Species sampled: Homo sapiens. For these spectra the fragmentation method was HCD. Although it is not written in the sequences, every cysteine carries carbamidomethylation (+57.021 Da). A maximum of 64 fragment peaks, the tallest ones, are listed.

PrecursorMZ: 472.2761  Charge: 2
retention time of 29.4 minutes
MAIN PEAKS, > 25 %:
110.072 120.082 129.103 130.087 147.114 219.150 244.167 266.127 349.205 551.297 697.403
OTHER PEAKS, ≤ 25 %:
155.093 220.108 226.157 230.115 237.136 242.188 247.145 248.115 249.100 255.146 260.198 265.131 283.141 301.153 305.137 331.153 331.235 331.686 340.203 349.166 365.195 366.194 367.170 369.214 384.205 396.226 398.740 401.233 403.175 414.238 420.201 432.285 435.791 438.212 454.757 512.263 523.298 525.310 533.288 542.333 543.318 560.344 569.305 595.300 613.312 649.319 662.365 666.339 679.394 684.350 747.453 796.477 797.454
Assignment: FVHQTAIK
Posterior probability: 99%
Modifications: none | Calculated monoisotopic mass: 942.5287 Da | Precursor neutral mass: 942.538 Da
Identified fragments: y6²⁺ = 349.205, immonium F = 120.082, a2 = 219.150, y6 = 697.403, y1 = 147.114, immonium H = 110.072, y1-NH3 = 130.087, y1-H2O = 129.103, int(HQ) = 266.127, y4 = 432.285, y5 = 560.344, int(HQTA) = 438.212, b3 = 384.205, y5-NH3 = 543.318, b6 = 684.350, b6-H2O = 666.339, y7²⁺ = 398.740, b3-H2O = 366.194, y5-H2O = 542.333, y2 = 260.198, y6-H2O = 679.394, int(VH) = 237.136, b2 = 247.145, int(QT) = 230.115, y6-H2O²⁺ = 340.203, y3 = 331.235, int(QTA) = 301.153, b5-H2O = 595.300, b4 = 512.263, int(QTAI) = 414.238, int(QTA-H2O) = 283.141, b5 = 613.312, int(VHQ) = 365.195, y7 = 796.477, y2-H2O = 242.188